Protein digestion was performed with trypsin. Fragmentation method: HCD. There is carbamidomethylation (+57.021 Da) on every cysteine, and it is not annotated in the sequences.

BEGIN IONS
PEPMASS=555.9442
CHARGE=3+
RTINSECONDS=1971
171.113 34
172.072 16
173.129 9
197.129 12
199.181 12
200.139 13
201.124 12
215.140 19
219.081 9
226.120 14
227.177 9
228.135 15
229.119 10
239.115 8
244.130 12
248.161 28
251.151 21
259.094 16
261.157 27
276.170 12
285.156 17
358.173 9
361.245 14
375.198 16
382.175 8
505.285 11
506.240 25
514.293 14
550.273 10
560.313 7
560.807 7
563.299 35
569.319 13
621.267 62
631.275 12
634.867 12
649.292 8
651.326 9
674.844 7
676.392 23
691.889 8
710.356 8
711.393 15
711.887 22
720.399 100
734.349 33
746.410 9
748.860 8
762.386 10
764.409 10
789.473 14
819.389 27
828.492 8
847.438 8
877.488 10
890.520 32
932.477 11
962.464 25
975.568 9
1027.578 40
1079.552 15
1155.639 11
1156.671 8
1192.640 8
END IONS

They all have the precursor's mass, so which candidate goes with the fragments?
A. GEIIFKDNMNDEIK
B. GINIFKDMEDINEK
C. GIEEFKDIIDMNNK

The answer is C. In terms of matched b and y ions, the counts are 1 for A, 2 for B and 10 for C.

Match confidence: confident
Labelled peaks:
mz,ion
171.113,b(2)
244.130,y(2)-NH3
261.157,y(2)
358.173,y(3)-NH3
375.198,y(3)
506.240,y(4)
550.273,parent-NH3^3+
621.267,y(5)
674.844,y(11)-H2O^2+
734.349,y(6)
819.389,b(7)
847.438,y(7)
932.477,b(8)
962.464,y(8)
Another precursor seems to contribute: GGIGNIQHTLISDITK, charge 3, m/z 556.31; its peaks: b(3) 228.135, y(2) 248.161, b(4) 285.156, y(3) 361.245, y(6) 676.392, y(7) 789.473, y(8) 890.520, y(9) 1027.578, y(10) 1155.639